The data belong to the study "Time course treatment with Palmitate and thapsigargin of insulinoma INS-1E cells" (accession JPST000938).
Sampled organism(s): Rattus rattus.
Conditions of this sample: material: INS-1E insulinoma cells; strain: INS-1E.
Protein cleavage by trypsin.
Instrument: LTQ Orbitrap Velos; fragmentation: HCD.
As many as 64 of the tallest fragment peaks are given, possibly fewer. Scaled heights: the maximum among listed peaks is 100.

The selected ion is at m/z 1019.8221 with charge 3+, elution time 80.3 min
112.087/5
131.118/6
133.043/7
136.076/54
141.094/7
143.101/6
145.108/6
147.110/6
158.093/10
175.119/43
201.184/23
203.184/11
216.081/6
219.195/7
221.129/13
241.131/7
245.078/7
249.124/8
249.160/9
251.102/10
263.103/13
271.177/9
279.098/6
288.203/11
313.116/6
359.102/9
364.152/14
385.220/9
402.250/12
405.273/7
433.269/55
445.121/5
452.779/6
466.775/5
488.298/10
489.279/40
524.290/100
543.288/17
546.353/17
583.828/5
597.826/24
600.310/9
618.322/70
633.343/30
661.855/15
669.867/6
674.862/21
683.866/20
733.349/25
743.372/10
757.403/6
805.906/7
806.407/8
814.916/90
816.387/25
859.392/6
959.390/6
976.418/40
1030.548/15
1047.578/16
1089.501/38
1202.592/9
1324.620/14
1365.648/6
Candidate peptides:
- (itraq8)-QITREDFATFDYILC(cam)M(ox)DESNLR [99%]
Calculated mass: 3056.4526 Da; Intensity explained: 82%; Backbone bonds with an ion: 15 of 21; Measured neutral mass: 3056.444 Da; Residues the ladder does not order: T3-E5, Y12-M16
Assignments:
112.09  imm. R-NH3
133.04  imm. C(cam)
136.08  imm. Y
158.09  y1-NH3
175.12  y1
221.13  int TF-CO
245.08  int ED
249.12  int TF
251.10  int DY-CO
263.10  int DF
271.18  y2-NH3
279.10  int DY
288.20  y2
364.15  int TFD
385.22  y3-NH3
402.25  y3
405.27  a1
433.27  b1
466.78  b5++
489.28  y4
524.29  b6++
546.35  b2
597.83  b7++
600.31  y5-H2O
618.32  y5
633.34  b8++
674.86  b9-H2O++
683.87  b9++
733.35  y6
757.40  b10++
805.91  b11-H2O++
806.41  b11-NH3++
814.92  b11++
816.39  y7-CH4SO
976.42  y8-CH4SO
1030.55  b6-NH3
1047.58  b6
1089.50  y9-CH4SO
1202.59  y10-CH4SO
1365.65  y11-CH4SO